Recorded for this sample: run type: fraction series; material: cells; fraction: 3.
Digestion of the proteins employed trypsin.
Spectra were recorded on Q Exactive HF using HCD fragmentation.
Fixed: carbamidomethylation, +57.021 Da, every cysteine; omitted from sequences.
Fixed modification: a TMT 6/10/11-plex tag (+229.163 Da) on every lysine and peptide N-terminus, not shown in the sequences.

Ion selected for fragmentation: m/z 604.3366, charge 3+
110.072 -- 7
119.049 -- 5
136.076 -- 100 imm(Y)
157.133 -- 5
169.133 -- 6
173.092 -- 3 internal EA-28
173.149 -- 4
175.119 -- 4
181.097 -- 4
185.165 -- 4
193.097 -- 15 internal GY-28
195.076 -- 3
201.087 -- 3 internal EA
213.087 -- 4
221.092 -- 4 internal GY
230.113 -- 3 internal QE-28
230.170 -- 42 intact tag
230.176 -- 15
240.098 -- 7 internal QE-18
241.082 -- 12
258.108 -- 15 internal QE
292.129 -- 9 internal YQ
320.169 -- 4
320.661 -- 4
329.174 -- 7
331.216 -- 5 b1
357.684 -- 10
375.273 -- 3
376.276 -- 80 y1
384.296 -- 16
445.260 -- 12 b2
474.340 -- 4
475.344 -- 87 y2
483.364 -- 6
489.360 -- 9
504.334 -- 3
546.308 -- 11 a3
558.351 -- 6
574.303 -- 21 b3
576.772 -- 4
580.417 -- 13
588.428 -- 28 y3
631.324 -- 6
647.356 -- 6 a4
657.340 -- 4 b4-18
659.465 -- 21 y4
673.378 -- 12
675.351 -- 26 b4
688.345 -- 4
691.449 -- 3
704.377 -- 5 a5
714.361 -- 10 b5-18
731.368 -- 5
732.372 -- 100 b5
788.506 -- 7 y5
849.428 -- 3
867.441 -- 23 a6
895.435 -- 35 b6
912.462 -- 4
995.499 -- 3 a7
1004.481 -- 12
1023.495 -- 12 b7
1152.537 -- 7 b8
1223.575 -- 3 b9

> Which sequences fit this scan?
TNETGYQEAIVK
Chance of being right: 0.99

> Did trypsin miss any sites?
Zero missed sites.

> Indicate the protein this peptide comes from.
Calcium uptake protein 2, mitochondrial (MICU2, Q8IYU8), residues 215 to 226.